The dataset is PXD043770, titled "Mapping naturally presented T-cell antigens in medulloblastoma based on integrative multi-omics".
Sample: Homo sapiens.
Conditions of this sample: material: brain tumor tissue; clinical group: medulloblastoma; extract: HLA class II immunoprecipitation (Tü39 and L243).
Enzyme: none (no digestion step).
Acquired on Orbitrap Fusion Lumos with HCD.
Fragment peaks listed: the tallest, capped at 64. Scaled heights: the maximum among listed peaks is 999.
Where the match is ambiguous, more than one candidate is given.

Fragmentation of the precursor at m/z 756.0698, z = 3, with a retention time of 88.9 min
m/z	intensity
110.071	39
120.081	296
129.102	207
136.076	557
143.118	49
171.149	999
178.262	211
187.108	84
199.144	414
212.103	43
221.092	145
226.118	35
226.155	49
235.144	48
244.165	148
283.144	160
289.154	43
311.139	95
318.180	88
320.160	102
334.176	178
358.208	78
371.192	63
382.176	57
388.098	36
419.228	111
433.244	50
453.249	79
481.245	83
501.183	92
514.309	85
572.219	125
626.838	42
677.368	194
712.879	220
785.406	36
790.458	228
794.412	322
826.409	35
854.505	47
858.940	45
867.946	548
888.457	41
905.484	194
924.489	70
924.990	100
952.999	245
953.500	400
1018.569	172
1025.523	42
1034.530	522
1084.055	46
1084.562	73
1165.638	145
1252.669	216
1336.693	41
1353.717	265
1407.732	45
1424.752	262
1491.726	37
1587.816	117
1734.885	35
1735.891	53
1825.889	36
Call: VVYGIFYATSFLDLYRNPK
Est. probability: 0.99
Elemental formula: C110H160N24O28 | Mass error: +1.8 ppm | Share of listed intensity explained: 90% | Backbone bonds with an ion: 17 of 18 | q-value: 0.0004 | Neutral mass: 2265.188 Da
Annotation: a2 171.149, imm(Y) 136.076, y14²⁺ 867.946, y17²⁺ 1034.530, b2 199.144, y16²⁺ M+1 953.500, y13²⁺ 794.412, imm(F) 120.081, y11 1353.717, y12 1424.752, y16²⁺ 952.999, y6 790.458, y12²⁺ 712.879, y10 1252.669, y1-H2O 129.102, y5 677.368, y7 905.484, int YGI 334.176, y8 1018.569, int FY-CO 283.144, y2 244.165, int YG 221.092, y9 1165.638, y13 1587.816, b4 419.228, int VYG 320.160, y15²⁺ M+1 924.990, int FY 311.139, int GIF 318.180, y4 514.309, int YGIF 481.245, y7²⁺ 453.249, y3 358.208, y18²⁺ M+1 1084.562, y15²⁺ 924.489, int FYA 382.176, y14 M+1 1735.891, int VYGI 433.244, y2-H2O 226.155, y18²⁺ 1084.055, y14-H2O²⁺ 858.940, y12-NH3 1407.732, int NP 212.103, y17-H2O²⁺ 1025.523, y10²⁺ 626.838, y7-NH3 888.457, y11-NH3 1336.693, y13-H2O²⁺ 785.406, y14 1734.885